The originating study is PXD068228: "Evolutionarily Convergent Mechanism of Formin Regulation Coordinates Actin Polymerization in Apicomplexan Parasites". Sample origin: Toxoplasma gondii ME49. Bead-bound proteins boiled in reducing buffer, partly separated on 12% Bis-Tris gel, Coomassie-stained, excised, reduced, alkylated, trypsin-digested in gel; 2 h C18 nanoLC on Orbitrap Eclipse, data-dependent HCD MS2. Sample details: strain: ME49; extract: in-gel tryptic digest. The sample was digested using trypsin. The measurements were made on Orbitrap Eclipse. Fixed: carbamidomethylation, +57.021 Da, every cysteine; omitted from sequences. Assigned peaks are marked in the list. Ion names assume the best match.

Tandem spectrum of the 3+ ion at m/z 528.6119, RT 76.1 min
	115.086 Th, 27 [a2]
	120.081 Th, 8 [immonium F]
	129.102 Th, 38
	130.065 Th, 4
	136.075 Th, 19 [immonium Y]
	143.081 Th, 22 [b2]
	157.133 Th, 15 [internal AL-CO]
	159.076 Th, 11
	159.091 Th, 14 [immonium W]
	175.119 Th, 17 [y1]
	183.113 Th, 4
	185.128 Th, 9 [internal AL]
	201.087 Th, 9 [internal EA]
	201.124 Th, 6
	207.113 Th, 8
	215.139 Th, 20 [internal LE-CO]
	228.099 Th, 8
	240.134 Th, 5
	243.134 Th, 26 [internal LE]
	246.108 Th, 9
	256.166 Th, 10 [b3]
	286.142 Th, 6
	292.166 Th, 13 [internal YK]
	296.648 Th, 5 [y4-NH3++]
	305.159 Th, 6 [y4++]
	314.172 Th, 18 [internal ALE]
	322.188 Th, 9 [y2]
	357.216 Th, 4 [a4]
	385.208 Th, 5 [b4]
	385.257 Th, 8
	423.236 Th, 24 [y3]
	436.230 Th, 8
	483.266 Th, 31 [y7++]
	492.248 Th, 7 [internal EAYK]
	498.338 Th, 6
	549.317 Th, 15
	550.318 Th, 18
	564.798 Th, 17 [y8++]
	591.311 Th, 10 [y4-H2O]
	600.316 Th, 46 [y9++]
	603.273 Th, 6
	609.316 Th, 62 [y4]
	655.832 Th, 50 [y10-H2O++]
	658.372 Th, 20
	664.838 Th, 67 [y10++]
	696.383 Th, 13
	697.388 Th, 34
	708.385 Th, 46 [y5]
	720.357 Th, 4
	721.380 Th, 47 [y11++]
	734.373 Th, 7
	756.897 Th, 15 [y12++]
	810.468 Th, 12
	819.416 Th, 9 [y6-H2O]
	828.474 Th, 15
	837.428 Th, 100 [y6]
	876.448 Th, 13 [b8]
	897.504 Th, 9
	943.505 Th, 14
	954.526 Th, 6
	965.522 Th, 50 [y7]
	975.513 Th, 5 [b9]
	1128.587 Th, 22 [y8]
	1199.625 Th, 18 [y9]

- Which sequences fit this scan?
  AALEAYKEVWTFR - 0.99
Likely interfering peptide: TGSLFLFNR (2+, m/z 527.79): b2 159.076, b3 246.108, y3 436.230, y4 549.317, y5 696.383